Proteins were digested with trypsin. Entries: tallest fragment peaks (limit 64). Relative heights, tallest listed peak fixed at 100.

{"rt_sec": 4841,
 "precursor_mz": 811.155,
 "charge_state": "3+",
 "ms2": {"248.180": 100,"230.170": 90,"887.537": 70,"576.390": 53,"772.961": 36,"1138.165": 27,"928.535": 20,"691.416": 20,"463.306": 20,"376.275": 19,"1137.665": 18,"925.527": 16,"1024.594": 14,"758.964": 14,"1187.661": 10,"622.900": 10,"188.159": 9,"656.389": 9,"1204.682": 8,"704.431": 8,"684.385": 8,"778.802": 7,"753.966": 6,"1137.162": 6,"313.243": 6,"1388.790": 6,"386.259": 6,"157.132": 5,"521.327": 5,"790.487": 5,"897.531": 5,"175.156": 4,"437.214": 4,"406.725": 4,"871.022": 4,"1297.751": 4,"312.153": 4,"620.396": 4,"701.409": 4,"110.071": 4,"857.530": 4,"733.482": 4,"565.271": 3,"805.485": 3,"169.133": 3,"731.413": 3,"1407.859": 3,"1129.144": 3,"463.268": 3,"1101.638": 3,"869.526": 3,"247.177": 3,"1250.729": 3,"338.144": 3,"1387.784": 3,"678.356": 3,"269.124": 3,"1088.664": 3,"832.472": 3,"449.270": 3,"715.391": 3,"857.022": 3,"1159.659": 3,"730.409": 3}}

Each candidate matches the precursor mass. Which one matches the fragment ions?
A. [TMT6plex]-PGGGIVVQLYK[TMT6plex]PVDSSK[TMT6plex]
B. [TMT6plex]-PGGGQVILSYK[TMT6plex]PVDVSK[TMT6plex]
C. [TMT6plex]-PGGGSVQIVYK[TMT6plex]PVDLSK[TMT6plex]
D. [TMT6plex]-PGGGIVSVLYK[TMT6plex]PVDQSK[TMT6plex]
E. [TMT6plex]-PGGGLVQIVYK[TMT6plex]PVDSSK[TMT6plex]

Option: C; peptide: [TMT6plex]-PGGGSVQIVYK[TMT6plex]PVDLSK[TMT6plex].

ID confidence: very strong
Matched peaks:
mz,ion
376.275,y1
463.306,y2
576.390,y3
691.416,y4
790.487,y5
887.537,y6
622.900,y7^2+
1407.859,y8
704.431,y8^2+
753.966,y9^2+
684.385,b6
925.527,b8
1024.594,b9
1187.661,b10
772.961,b11^2+
871.022,b13^2+
928.535,b14^2+
869.526,y6-H2O
656.389,a6
897.531,a8
1159.659,a10
805.485,precursor-NH3^3+
312.153,internal PVD
521.327,internal YK[TMT6plex]
620.396,internal VYK[TMT6plex]
733.482,internal IVYK[TMT6plex]
230.170,tag ion